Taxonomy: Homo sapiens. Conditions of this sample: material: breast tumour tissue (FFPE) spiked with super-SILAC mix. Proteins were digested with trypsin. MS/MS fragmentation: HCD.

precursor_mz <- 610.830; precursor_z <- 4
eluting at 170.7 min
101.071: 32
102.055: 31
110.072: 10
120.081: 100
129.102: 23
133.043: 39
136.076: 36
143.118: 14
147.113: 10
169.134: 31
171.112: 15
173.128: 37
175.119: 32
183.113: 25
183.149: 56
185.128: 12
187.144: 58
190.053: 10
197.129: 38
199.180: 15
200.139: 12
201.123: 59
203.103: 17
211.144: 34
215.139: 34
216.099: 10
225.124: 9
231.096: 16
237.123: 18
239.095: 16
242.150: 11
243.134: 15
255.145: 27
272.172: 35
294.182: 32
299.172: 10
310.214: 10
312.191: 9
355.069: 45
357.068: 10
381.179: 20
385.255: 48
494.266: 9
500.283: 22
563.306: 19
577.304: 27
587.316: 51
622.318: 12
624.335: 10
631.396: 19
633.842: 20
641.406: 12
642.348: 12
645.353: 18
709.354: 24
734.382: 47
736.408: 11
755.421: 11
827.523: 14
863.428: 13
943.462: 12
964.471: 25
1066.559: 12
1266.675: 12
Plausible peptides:
1) VTGN[+0.9840]FKHASPILPITEFSDIPR, probability 99%
Chemical formula: C112H174N28O33 | Cleavages seen: 12 of 21 | Protein: Lamina-associated polypeptide 2, isoforms beta/gamma (TMPO, P42167) | Location: 298-319 | Measured neutral mass: 2439.291 Da
Ions assigned:
101.071: 32 <?>
102.055: 31 <immonium E>
110.072: 10 <immonium H>
120.081: 100 <immonium F>
129.102: 23 <?>
133.043: 39 <?>
136.076: 36 <?>
143.118: 14 <?>
147.113: 10 <?>
169.134: 31 <?>
171.112: 15 <?>
173.128: 37 <a2>
175.119: 32 <y1>
183.113: 25 <b2-H2O>
183.149: 56 <?>
185.128: 12 <?>
187.144: 58 <?>
190.053: 10 <?>
197.129: 38 <?>
199.180: 15 <?>
200.139: 12 <?>
201.123: 59 <b2>
203.103: 17 <?>
211.144: 34 <?>
215.139: 34 <?>
216.099: 10 <?>
225.124: 9 <?>
231.096: 16 <?>
237.123: 18 <?>
239.095: 16 <?>
242.150: 11 <?>
243.134: 15 <?>
255.145: 27 <y2-NH3>
272.172: 35 <y2>
294.182: 32 <internal-PIT-H2O>
299.172: 10 <?>
310.214: 10 <?>
312.191: 9 <internal-PIT>
355.069: 45 <?>
357.068: 10 <?>
381.179: 20 <?>
385.255: 48 <y3>
494.266: 9 <?>
500.283: 22 <y4>
563.306: 19 <?>
577.304: 27 <b11(2+)>
587.316: 51 <y5>
622.318: 12 <?>
624.335: 10 <?>
631.396: 19 <?>
633.842: 20 <b12(2+)>
641.406: 12 <?>
642.348: 12 <?>
645.353: 18 <?>
709.354: 24 <?>
734.382: 47 <y6>
736.408: 11 <?>
755.421: 11 <?>
827.523: 14 <?>
863.428: 13 <y7>
943.462: 12 <b9>
964.471: 25 <y8>
1066.559: 12 <?>
1266.675: 12 <b12>